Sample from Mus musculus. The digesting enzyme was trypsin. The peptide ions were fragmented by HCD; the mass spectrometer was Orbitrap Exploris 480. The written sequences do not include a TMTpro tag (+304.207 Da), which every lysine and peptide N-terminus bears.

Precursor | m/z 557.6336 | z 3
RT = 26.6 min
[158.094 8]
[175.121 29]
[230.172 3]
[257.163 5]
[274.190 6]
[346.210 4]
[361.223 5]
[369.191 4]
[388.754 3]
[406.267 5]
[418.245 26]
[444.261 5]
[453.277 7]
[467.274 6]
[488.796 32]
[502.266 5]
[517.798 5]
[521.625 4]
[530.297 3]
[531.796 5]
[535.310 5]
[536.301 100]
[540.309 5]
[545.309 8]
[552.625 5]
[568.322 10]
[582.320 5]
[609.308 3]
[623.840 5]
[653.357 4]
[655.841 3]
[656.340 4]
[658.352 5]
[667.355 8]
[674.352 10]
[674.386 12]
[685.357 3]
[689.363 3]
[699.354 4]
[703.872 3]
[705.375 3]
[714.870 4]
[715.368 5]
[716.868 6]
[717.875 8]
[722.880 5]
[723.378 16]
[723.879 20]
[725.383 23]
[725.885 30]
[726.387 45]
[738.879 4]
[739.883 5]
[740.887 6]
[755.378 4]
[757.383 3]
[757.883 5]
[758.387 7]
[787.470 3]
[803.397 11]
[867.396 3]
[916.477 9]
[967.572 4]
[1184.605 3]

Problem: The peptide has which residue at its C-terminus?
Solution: Arginine [R].

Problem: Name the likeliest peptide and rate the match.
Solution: TERIEETM(ox)SVR
Confidence: confident, 99%
Alternatives: none found

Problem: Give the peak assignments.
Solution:
- y(1), 175.12
- y(2), 274.19
- y(3), 361.22
- y(5), 609.31
- y(7), 867.40
- b(1), 406.27
- b(2), 535.31
- b(3)(2+), 346.21
- b(5)(2+), 467.27
- b(6)(2+), 531.80
- b(7)(2+), 582.32
- b(8)(2+), 655.84
- b(9)(2+), 699.35
- y(1)-17, 158.09
- y(2)-17, 257.16
- y(4)-64, 444.26
- y(5)-64, 545.31
- y(6)-64, 674.35
- y(7)-64, 803.40
- y(8)-64, 916.48
- b(3)-17, 674.39
- b(4)-17, 787.47
- b(10)-18(2+), 739.88
- prec-64(3+), 536.30

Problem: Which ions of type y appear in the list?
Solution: y1, y2, y3, y5 and y7.